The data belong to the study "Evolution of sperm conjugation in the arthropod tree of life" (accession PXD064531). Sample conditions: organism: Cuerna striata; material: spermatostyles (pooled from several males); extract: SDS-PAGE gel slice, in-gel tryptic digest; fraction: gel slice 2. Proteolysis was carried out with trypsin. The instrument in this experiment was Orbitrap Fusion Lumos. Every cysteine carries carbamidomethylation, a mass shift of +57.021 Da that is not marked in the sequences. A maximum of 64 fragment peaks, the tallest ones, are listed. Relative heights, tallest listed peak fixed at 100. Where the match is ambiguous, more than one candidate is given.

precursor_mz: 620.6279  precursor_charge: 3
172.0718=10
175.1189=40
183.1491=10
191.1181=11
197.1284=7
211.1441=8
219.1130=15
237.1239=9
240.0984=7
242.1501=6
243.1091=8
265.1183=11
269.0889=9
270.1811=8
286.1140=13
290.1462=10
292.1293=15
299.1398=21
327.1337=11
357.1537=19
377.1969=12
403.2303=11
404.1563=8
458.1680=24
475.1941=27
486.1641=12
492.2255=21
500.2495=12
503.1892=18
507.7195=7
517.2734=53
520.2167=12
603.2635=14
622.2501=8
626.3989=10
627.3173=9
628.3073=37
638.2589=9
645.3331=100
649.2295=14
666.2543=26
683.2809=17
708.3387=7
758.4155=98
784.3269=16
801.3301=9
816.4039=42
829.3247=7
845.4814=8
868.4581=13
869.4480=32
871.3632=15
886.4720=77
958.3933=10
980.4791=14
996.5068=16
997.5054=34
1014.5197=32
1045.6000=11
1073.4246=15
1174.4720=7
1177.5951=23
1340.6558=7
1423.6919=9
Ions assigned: {"172.0718": "b(2)", "175.1189": "y(1)", "242.1501": "QL internal", "243.1091": "QN internal", "269.0889": "b(3)-NH3", "286.1140": "b(3)", "290.1462": "y(2)", "292.1293": "YQ internal", "299.1398": "YY-CO internal", "327.1337": "YY internal", "357.1537": "b(4)", "403.2303": "y(3)", "500.2495": "y(4)-NH3", "503.1892": "b(5)-NH3", "517.2734": "y(4)", "520.2167": "b(5)", "627.3173": "y(5)-H2O", "628.3073": "y(5)-NH3", "645.3331": "y(5)", "666.2543": "b(6)-NH3", "683.2809": "b(6)", "758.4155": "y(6)", "829.3247": "b(7)-NH3", "868.4581": "y(7)-H2O", "869.4480": "y(7)-NH3", "886.4720": "y(7)", "997.5054": "y(8)-NH3", "1177.5951": "y(9)", "1340.6558": "y(10)"}
Proposed sequence: NGNAYYYQQLQNLDR - 99%
Modifications: none
Elemental formula: C81H118N24O27
Theoretical neutral mass: 1858.8598 Da
Precursor error: +1.1 ppm
Bond coverage: 12 of 14
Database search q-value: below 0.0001
Protein match: Hemocyanin/hexamerin middle domain-containing protein (g.40483, A0A1B6FND4)
Residues: 310-324
Residues the ladder does not order: N1-G2, Y7-Q8